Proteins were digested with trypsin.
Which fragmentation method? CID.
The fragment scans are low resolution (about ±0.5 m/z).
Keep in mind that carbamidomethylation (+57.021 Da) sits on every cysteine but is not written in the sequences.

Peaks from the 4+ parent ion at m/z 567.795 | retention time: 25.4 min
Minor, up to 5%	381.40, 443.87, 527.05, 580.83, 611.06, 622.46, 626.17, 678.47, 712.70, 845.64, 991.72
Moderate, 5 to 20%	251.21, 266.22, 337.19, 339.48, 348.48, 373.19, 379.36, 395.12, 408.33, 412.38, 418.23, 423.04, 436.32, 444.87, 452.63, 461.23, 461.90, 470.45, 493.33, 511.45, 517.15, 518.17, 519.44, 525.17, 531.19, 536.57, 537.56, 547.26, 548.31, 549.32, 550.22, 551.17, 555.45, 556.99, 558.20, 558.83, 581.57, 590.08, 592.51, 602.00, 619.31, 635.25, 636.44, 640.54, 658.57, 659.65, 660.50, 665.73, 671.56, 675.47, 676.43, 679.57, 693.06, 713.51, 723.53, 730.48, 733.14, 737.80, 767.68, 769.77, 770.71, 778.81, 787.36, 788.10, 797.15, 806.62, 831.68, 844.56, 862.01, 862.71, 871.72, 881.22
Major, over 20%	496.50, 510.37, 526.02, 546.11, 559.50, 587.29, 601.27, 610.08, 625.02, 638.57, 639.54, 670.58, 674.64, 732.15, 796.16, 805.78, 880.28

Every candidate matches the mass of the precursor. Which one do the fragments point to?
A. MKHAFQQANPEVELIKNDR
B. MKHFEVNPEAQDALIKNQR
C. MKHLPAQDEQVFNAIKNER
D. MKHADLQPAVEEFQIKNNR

MKHLPAQDEQVFNAIKNER, listed as C. The b and y ion matches total 14 for A, 14 for B, 31 for C and 19 for D.

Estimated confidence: 99%
Peak labels:
y3: 418.23
b8++: 461.23
y8++: 496.50
b4: 510.37
b4 iso1: 511.45
b9++: 526.02
y4 or y9++: 546.11
y15+++: 587.29
b10++: 590.08
y10++: 610.08
y17+++: 670.58
y11++: 674.64
b6: 678.47
y6: 730.48
y12++: 732.15
y13++: 796.16
b14++: 805.78
y14++: 831.68
y7: 844.56
y7 iso1: 845.64
b15++: 862.01
y15++: 880.28